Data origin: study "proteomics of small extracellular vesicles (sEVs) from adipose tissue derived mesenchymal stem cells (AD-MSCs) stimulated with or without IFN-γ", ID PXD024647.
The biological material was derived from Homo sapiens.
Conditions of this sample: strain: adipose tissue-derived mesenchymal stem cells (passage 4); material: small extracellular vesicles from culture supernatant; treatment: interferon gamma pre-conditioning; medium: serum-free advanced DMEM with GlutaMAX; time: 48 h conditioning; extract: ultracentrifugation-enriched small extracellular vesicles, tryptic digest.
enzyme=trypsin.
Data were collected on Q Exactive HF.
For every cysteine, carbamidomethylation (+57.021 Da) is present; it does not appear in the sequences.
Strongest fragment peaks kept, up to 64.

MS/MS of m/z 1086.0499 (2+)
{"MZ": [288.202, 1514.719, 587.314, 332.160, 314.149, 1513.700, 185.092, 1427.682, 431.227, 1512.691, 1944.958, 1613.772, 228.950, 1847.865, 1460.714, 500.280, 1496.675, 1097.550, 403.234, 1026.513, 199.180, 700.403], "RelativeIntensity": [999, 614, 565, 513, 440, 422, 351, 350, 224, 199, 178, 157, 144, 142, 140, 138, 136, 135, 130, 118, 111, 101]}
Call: no reliable match
Neutral mass: 2170.085 Da